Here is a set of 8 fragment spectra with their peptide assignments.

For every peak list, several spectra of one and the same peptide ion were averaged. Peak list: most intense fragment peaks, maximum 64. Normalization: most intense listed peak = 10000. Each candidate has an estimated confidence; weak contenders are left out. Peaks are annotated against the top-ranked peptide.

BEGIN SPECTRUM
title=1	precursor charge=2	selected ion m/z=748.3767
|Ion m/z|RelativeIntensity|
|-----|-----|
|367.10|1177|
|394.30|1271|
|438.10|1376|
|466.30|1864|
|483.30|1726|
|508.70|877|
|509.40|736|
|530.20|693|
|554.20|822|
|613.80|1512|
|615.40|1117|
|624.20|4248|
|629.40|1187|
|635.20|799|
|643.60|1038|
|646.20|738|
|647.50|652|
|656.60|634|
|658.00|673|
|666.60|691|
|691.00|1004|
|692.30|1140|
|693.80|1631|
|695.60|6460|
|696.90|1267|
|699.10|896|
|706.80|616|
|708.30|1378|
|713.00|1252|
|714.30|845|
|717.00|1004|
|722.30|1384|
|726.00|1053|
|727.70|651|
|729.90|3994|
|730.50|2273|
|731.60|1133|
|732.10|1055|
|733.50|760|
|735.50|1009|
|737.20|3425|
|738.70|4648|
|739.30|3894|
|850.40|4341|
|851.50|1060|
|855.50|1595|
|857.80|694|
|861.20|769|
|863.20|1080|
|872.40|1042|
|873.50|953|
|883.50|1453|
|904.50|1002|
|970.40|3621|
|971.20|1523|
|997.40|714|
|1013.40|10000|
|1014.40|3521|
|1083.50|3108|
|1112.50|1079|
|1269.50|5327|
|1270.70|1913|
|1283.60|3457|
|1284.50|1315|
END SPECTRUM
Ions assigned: 367.10 is b4-NH3, 394.30 is y3, 466.30 is b5-NH3, 483.30 is b5, 613.80 is y10++, 624.20 is y5, 629.40 is b6-NH3, 646.20 is b6, 737.20 is y6, 739.30 is parent-H2O++, 850.40 is y7, 851.50 is y7 isotope, 855.50 is b8-NH3, 872.40 is b8, 1013.40 is y8, 1014.40 is y8 isotope, 1112.50 is y9, 1283.60 is y11, 1284.50 is y11 isotope
Peptide call: LVGNVYLIDDSC(cam)K
Match confidence: 0.99

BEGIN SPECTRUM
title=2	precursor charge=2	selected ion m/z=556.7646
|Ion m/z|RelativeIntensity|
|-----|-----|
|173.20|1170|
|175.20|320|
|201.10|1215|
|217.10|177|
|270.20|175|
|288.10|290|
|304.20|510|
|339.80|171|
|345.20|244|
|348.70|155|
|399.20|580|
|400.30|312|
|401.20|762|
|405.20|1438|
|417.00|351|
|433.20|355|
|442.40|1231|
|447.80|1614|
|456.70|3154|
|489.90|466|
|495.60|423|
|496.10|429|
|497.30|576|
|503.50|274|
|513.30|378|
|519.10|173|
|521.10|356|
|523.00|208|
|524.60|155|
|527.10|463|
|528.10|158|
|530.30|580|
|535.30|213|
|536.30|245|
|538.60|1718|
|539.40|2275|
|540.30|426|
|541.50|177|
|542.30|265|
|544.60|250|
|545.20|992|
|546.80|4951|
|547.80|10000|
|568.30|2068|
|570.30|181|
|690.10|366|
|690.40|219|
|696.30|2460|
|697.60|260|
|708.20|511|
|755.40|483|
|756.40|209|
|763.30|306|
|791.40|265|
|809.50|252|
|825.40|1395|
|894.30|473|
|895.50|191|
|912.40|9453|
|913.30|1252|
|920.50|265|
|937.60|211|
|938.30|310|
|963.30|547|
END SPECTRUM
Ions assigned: 173.20 is a2, 175.20 is y1, 201.10 is b2, 288.10 is b3, 304.20 is y2, 399.20 is b4-H2O, 405.20 is y3, 447.80 is y7-H2O++, 456.70 is y7++, 513.30 is y8++, 545.20 is b5, 547.80 is parent-H2O++, 568.30 is y4, 690.40 is b6-H2O, 696.30 is y5, 708.20 is b6, 791.40 is b7-H2O, 809.50 is b7, 825.40 is y6, 894.30 is y7-H2O, 912.40 is y7, 913.30 is y7 isotope, 938.30 is b8
Peptide call: SLSEQYTER
Match confidence: 0.99

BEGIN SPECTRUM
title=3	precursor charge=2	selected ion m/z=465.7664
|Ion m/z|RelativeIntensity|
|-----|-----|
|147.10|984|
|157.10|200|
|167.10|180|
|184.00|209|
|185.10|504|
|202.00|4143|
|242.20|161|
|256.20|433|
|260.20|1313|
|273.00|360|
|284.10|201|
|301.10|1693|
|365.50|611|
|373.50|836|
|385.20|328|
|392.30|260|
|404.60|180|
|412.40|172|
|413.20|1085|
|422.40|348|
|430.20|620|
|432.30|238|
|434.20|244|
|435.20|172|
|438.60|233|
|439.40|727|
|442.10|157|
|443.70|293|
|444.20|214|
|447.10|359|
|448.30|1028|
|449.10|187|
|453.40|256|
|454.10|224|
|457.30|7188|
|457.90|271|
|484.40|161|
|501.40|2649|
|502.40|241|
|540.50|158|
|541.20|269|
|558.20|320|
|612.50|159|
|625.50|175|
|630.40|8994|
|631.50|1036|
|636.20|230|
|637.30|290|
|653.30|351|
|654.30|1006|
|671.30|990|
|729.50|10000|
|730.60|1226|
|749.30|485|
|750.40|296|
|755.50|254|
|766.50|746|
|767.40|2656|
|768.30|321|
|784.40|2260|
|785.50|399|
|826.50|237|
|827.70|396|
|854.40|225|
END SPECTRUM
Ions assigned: 147.10 is y1, 184.00 is b2-H2O, 185.10 is b2-NH3, 202.00 is b2, 242.20 is y2-H2O, 260.20 is y2, 284.10 is b3-NH3, 301.10 is b3, 413.20 is b4-NH3, 422.40 is y7++, 430.20 is b4, 501.40 is y4, 502.40 is y4 isotope, 541.20 is b5-NH3, 558.20 is b5, 630.40 is y5, 631.50 is y5 isotope, 653.30 is b6-H2O, 654.30 is b6-NH3, 671.30 is b6, 729.50 is y6, 730.60 is y6 isotope, 766.50 is b7-H2O, 767.40 is b7-NH3, 768.30 is b7-NH3 isotope, 784.40 is b7, 785.50 is b7 isotope, 826.50 is y7-NH3
Peptide call: SNVEQILK
Match confidence: 0.99

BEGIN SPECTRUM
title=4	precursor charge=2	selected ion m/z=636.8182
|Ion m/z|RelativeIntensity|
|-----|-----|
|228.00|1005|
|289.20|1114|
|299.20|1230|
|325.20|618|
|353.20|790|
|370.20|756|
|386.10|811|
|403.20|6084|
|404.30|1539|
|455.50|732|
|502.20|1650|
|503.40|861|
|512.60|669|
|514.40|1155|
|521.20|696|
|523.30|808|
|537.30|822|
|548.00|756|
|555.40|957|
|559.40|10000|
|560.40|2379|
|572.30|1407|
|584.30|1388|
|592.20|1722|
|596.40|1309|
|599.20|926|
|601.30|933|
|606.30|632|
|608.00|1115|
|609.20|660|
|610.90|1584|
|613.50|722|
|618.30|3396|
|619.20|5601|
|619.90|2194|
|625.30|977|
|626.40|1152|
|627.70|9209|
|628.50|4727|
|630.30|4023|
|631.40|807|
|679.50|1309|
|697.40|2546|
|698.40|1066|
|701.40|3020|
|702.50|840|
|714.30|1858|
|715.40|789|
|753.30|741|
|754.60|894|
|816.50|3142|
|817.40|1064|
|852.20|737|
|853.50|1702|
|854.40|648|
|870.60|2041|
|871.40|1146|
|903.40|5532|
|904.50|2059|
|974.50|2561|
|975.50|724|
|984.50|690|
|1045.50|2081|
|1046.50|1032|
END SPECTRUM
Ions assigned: 228.00 is b2, 289.20 is y3, 299.20 is b3, 353.20 is b4-NH3, 370.20 is b4, 403.20 is y4, 404.30 is y4 isotope, 502.20 is y5, 523.30 is y12++, 559.40 is y6, 560.40 is y6 isotope, 572.30 is b6, 625.30 is b7-H2O, 627.70 is parent-H2O++, 630.30 is y7, 631.40 is y7 isotope, 697.40 is b8-NH3, 698.40 is b8-NH3 isotope, 701.40 is y8, 702.50 is y8 isotope, 714.30 is b8, 715.40 is b8 isotope, 753.30 is b9-H2O, 816.50 is y9, 817.40 is y9 isotope, 853.50 is b10-NH3, 854.40 is b10-NH3 isotope, 903.40 is y10, 904.50 is y10 isotope, 974.50 is y11, 975.50 is y11 isotope, 984.50 is b11, 1045.50 is y12, 1046.50 is y12 isotope
Peptide call: LNAASDAAGVNGGR
Match confidence: 0.99

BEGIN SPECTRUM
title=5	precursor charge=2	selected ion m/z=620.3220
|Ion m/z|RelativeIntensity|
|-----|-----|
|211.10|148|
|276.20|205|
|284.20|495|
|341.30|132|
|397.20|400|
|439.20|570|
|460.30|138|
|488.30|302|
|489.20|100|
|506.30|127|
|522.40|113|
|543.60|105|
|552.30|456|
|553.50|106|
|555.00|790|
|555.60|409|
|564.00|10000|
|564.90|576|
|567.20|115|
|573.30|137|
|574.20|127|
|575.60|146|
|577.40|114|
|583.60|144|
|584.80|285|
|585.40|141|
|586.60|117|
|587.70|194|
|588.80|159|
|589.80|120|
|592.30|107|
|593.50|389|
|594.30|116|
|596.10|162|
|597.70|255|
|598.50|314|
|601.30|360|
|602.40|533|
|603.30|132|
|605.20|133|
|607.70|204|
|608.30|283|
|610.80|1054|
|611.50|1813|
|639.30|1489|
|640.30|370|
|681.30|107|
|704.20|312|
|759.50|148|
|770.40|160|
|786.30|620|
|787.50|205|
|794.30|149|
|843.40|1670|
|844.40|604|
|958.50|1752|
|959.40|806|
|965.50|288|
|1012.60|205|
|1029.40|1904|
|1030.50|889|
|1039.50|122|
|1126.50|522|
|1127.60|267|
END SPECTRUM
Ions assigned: 276.20 is y2, 397.20 is b4, 439.20 is y3, 552.30 is y4, 564.00 is y10++, 601.30 is b6, 611.50 is parent-H2O++, 639.30 is y5, 640.30 is y5 isotope, 786.30 is y6, 843.40 is y7, 844.40 is y7 isotope, 958.50 is y8, 959.40 is y8 isotope, 1029.40 is y9, 1030.50 is y9 isotope, 1126.50 is y10, 1127.60 is y10 isotope
Peptide call: IPADGFSLYTR
Match confidence: 0.99

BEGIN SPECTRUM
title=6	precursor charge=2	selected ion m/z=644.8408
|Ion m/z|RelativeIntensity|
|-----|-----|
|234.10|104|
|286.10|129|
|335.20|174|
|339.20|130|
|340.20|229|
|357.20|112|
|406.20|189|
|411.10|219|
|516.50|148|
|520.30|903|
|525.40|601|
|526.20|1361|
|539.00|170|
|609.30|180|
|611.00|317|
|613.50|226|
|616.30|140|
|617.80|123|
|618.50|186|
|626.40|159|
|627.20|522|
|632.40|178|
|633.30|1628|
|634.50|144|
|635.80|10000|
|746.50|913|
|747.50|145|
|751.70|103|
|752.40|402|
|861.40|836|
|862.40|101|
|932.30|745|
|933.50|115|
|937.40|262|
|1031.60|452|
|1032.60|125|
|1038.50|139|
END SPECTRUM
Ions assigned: 234.10 is y2, 335.20 is y3, 340.20 is b3-NH3, 406.20 is y4, 411.10 is b4-NH3, 520.30 is y5, 525.40 is b5-H2O, 526.20 is b5-NH3, 633.30 is y6, 635.80 is parent-H2O++, 746.50 is y7, 747.50 is y7 isotope, 752.40 is b7-NH3, 861.40 is y8, 862.40 is y8 isotope, 937.40 is b9-NH3, 1031.60 is y10, 1032.60 is y10 isotope
Peptide call: QEVADILNATSK
Match confidence: 0.99

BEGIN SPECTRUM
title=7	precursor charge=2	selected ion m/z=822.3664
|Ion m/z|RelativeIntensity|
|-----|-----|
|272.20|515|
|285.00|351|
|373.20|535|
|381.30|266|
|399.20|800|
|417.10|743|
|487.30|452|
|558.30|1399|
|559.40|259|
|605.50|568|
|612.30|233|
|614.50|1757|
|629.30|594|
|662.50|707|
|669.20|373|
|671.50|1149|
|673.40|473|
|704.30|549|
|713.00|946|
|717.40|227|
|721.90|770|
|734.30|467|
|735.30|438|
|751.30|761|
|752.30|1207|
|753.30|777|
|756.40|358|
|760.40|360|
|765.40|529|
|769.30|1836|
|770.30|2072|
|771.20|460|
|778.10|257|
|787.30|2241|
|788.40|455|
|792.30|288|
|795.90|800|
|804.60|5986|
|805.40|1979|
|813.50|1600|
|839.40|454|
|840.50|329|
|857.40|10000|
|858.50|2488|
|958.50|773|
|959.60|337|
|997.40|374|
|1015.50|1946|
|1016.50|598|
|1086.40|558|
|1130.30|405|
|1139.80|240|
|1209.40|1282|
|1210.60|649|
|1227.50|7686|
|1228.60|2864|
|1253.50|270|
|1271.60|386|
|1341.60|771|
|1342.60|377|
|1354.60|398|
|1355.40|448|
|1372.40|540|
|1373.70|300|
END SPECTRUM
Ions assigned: 272.20 is y2, 373.20 is y3, 399.20 is b4-H2O, 417.10 is b4, 487.30 is y4, 558.30 is y5, 559.40 is y5 isotope, 612.30 is b6-NH3, 614.50 is y12++, 629.30 is b6, 669.20 is b7-NH3, 671.50 is y13++, 673.40 is y6, 713.00 is y14-H2O++, 721.90 is y14++, 760.40 is y7, 765.40 is y15++, 769.30 is b8-H2O, 770.30 is b8-NH3, 771.20 is b8-NH3 isotope, 787.30 is b8, 788.40 is b8 isotope, 813.50 is parent-H2O++, 839.40 is y8-H2O, 857.40 is y8, 858.50 is y8 isotope, 958.50 is y9, 959.60 is y9 isotope, 997.40 is y10-H2O, 1015.50 is y10, 1016.50 is y10 isotope, 1086.40 is b11, 1227.50 is y12, 1228.60 is y12 isotope, 1253.50 is b13-H2O, 1271.60 is b13, 1341.60 is y13, 1342.60 is y13 isotope, 1354.60 is b14-H2O
Peptide call: NSTNPDGTPSDANTPR
Match confidence: 0.99

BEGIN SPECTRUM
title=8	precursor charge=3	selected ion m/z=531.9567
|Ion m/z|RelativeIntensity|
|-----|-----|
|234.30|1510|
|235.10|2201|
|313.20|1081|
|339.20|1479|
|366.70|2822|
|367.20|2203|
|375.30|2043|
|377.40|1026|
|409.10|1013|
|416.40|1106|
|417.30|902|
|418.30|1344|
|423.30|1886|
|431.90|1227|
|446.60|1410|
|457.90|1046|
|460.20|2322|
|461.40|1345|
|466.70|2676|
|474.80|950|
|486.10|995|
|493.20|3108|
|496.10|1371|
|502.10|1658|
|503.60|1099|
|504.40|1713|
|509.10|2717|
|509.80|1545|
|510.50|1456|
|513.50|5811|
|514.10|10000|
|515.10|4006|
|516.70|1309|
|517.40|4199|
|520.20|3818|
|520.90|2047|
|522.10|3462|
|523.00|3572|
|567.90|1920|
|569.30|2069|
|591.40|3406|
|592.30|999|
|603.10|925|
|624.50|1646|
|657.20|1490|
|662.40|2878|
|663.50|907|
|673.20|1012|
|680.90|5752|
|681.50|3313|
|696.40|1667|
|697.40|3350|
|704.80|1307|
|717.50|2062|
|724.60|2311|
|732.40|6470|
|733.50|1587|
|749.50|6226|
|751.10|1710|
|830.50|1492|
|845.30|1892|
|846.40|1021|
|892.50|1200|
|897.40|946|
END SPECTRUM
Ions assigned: 234.30 is y2, 375.30 is y7++, 431.90 is y8++, 460.20 is y4, 466.70 is b8++, 567.90 is b10++, 591.40 is y5, 592.30 is y5 isotope, 624.50 is b11++, 662.40 is y6, 663.50 is y6 isotope, 680.90 is b12++, 724.60 is b13++ or y13-H2O++, 732.40 is b6, 749.50 is y7
Peptide call: KFTPEEISAMILSK
Match confidence: 0.99

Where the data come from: The biological material was derived from Schizosaccharomyces pombe. The spectra were recorded with CID fragmentation. Low-resolution MS/MS; allow 0.5 m/z on fragment masses.